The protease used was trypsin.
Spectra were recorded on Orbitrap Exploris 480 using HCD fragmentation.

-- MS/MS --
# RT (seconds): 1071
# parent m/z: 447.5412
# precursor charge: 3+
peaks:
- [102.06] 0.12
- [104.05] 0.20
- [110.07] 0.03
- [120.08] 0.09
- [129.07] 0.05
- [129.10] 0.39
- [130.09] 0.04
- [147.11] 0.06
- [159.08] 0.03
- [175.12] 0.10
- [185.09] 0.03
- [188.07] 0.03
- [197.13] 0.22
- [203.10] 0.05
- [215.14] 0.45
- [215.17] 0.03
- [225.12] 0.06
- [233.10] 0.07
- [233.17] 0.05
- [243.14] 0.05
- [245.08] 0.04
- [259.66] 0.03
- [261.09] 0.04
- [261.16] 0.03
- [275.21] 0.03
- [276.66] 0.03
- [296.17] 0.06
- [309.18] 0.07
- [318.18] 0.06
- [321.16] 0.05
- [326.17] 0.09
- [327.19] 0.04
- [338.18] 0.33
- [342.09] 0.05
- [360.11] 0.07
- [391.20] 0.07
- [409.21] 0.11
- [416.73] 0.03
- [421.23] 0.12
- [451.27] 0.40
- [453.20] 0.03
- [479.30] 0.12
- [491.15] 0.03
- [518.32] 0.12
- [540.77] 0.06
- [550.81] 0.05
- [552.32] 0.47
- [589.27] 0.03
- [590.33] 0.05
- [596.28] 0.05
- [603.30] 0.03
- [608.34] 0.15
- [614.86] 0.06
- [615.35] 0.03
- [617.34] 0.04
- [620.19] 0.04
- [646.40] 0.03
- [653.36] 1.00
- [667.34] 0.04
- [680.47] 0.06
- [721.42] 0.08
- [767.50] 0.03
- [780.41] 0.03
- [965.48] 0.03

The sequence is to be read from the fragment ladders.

The precursor's neutral mass is 1339.602 Da, given m/z 447.5412 and charge 3+.

y ions: C-terminus first, starting mass water plus a proton (19.018):
y1 147.11: +128.09 = K
y2 275.21: +128.10 = K
y4 479.30: +204.09 = possibly F + G (order not shown)
y5 608.34: +129.04 = E
y6 721.42: +113.08 = L/I
Step from the last y ion to MH+: 619.19 = a gap, not read here

b ladder (N-terminus first), start = proton (1.007):
b2 261.09: +260.08 = possibly E + M (order not shown)
b4 491.15: +230.06 = tentatively D + D
b5 620.19: +129.04 = E

Putting the steps together: [gap 260.08][gap 230.06]ELE[gap 204.09]KK. This is not a full sequence. Read L as L or I.

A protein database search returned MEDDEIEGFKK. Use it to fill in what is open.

260.08 Da is ME, whose residues add up to 260.083.
230.06 Da is DD, whose residues add up to 230.054.
204.09 Da is GF, whose residues add up to 204.090.
Peptide mass: 1339.597 Da (calculated).

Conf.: high
Matched peaks: 102.06 (imm(E)) | 104.05 (imm(M)) | 120.08 (imm(F)) | 129.10 (y1-H2O) | 130.09 (y1-NH3) | 147.11 (y1) | 233.10 (a2) | 261.09 (b2) | 275.21 (y2) | 416.73 (y7-H2O++) | 479.30 (y4) | 491.15 (b4) | 540.77 (y9++) | 590.33 (y5-H2O) | 596.28 (y10-H2O++) | 608.34 (y5) | 620.19 (b5) | 721.42 (y6)